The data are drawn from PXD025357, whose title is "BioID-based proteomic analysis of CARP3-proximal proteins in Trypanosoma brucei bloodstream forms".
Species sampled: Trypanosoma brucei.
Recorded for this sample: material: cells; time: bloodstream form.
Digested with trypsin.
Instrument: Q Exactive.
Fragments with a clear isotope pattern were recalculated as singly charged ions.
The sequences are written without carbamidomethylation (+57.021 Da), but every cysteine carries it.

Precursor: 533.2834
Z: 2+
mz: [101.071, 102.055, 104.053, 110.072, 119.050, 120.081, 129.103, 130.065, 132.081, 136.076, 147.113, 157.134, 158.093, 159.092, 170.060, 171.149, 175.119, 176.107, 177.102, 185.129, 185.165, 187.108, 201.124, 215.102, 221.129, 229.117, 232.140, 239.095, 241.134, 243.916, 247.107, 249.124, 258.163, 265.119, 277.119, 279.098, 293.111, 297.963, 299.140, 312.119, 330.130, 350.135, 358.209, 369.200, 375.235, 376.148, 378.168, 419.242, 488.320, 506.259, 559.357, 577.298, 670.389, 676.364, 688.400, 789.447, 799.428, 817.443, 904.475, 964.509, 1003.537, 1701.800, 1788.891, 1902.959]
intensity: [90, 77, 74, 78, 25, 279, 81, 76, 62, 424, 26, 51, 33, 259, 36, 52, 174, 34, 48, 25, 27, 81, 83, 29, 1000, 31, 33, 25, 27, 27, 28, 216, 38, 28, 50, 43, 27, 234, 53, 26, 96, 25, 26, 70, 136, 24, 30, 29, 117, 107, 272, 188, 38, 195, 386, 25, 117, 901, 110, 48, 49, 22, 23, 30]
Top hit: TFEEALSLR
Probability correct: 99%
Mods: none
Chemical formula: C47H76N12O16
Theoretical neutral mass: 1064.5502 Da
Error: +1.9 ppm
Bonds covered: 7 of 8
Stretches of unproven order: S7-L8
Explained peaks: immonium E 102.055 | immonium F 120.081 | AL-CO internal 157.134 | y1-NH3 158.093 | y1 175.119 | AL internal 185.129 | LS internal 201.124 | a2 221.129 | b2 249.124 | FE internal 277.119 | EEA-H2O internal 312.119 | EEA internal 330.130 | y3-NH3 358.209 | y3 375.235 | b3 378.168 | y4 488.320 | y5 559.357 | y6-H2O 670.389 | y6 688.400 | y7-H2O 799.428 | y7 817.443 | y8 964.509